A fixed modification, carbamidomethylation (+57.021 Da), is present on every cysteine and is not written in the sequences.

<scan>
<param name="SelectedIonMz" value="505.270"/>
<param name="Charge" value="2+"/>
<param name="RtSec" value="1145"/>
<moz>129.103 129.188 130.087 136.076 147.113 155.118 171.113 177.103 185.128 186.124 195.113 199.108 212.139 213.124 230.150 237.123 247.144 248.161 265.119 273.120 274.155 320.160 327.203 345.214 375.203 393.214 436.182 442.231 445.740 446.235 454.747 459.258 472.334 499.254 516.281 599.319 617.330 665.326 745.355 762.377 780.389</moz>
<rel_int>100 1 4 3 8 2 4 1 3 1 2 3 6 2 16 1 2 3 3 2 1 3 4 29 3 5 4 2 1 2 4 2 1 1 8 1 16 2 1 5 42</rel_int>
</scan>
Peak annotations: 129.103 is y_1-H2O | 780.389 is y_7 | 345.214 is y_3 | 617.330 is y_6 | 230.150 is b_2 | 516.281 is y_5 | 147.113 is y_1 | 212.139 is b_2-H2O | 393.214 is b_3 | 762.377 is b_7 | 130.087 is y_1-NH3 | 327.203 is y_3-H2O | 436.182 is internal YTGN | 454.747 is y_8 2+ | 171.113 is internal PT-CO | 248.161 is y_2 | 199.108 is internal PT | 136.076 is Imm-Y | 375.203 is b_3-H2O | 265.119 is internal YT | 459.258 is y_4 | 273.120 is internal TGN | 442.231 is y_4-NH3 | 446.235 is y_8-NH3 2+ | 665.326 is b_6 | 213.124 is b_2-NH3 | 499.254 is y_5-NH3 | 745.355 is b_7-NH3 | 599.319 is y_6-H2O | 237.123 is internal YT-CO | 445.740 is y_8-H2O 2+
Call: TKYTGNPTK
Certainty: firm
Modified residues: none
Share of listed intensity explained: 94%
Cleavages seen: 8 of 8
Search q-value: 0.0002
Source protein: Prenylcysteine oxidase 1 (PCYOX1, Q9UHG3)
Taxon: Homo sapiens
Neutral mass: 1008.525 Da
Order not fixed by the main ion series: none

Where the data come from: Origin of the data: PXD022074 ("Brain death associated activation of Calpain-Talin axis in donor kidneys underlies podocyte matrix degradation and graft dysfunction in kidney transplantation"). The sample comes from Homo sapiens. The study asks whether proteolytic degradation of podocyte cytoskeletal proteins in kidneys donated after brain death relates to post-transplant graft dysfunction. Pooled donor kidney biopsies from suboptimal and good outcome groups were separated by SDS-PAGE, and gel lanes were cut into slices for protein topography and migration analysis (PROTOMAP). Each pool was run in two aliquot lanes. Sample details: run type: fraction series; material: kidney cortex biopsy, pooled; fraction: gel slice 13. The proteins had been digested by trypsin. Instrument | Q Exactive HF.